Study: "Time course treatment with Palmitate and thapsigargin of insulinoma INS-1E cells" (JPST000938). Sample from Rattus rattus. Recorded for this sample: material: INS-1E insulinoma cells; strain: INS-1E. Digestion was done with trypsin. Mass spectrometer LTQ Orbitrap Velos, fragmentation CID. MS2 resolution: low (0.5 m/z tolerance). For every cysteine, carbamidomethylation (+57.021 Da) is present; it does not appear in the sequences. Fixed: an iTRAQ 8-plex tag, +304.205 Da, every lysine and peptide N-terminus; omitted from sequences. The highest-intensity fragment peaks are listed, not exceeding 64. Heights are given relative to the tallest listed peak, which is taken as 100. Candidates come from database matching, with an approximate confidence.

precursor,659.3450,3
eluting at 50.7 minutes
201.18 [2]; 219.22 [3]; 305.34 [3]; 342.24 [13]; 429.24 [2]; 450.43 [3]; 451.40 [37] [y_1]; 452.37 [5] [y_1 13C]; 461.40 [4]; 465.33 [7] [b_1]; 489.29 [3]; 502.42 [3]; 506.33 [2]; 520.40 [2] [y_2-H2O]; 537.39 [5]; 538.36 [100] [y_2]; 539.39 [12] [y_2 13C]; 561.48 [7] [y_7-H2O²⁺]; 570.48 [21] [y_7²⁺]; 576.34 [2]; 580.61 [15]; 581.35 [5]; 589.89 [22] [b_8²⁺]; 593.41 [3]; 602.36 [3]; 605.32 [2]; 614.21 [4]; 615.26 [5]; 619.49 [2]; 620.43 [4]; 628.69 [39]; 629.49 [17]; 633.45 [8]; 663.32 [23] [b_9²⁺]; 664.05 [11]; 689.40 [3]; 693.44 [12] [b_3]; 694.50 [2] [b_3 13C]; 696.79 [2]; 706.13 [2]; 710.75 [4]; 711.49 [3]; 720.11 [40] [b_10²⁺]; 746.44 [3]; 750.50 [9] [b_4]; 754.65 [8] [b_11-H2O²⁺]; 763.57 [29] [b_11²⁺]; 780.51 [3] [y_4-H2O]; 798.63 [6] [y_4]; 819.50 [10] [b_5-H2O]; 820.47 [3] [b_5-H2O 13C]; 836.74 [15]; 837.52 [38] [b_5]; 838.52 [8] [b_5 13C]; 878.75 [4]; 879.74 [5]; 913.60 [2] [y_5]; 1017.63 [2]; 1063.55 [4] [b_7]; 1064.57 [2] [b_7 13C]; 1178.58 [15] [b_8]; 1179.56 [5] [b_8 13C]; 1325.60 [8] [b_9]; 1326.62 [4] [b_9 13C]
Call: CDLGSPEDFLSK
Conf.: 99%
Precursor error: -2.5 ppm | Matched intensity: 68% | Bonds covered: 9 of 11 | From protein: ATP-dependent RNA helicase DHX29 (Dhx29, D3ZHW0) | Neutral mass: 1975.013 Da | Order not shown by the fragments: D2-L3, P6-E7